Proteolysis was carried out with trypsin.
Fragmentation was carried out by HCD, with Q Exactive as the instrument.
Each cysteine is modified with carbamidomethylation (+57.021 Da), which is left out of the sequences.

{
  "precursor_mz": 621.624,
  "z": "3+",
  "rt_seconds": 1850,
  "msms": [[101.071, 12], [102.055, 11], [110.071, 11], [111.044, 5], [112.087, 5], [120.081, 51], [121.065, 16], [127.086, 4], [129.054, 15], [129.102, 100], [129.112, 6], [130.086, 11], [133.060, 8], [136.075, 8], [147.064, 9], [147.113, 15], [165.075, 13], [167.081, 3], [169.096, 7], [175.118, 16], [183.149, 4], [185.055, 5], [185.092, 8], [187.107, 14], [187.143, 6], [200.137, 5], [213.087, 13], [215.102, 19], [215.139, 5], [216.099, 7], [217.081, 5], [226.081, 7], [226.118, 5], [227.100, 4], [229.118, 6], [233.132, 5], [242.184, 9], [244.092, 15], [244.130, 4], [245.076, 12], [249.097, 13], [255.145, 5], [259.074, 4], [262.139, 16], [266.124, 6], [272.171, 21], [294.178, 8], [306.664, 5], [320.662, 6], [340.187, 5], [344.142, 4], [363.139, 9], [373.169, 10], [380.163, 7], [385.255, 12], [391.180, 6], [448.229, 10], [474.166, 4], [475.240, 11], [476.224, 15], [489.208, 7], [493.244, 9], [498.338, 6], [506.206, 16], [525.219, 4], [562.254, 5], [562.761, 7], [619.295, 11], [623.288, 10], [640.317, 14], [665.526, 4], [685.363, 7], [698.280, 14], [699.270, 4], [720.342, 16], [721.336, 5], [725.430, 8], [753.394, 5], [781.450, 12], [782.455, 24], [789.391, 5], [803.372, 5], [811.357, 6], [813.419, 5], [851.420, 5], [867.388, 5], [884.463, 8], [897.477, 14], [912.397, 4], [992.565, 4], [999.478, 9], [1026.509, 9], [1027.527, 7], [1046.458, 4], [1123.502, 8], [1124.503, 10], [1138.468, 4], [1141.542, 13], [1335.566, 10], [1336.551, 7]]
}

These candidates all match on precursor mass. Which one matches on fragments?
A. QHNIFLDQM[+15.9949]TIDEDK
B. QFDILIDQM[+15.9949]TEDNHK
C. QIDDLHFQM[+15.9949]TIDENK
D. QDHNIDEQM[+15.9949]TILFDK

A, QHNIFLDQM[+15.9949]TIDEDK. Series b and y, matched ions: 13 for A, 1 for B, 4 for C and 3 for D.

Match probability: 99%
Assigned peaks:
| m/z | ion |
|---|---|
| 147.11 | y1 |
| 262.14 | y2 |
| 391.18 | y3 |
| 506.21 | y4 |
| 619.30 | y5 |
| 720.34 | y6 |
| 867.39 | y7 |
| 266.12 | b2 |
| 380.16 | b3 |
| 493.24 | b4 |
| 640.32 | b5 |
| 320.66 | b5^2+ |
| 753.39 | b6 |
| 129.10 | y1-18 |
| 130.09 | y1-17 |
| 244.13 | y2-18 |
| 373.17 | y3-18 |
| 803.37 | y7-64 |
| 489.21 | y8-18^2+ |
| 1046.46 | y9-64 |
| 249.10 | b2-17 |
| 363.14 | b3-17 |
| 475.24 | b4-18 |
| 476.22 | b4-17 |
| 623.29 | b5-17 |
| 101.07 | a1 |
| 102.06 | E immonium |
| 110.07 | H immonium |
| 120.08 | F immonium |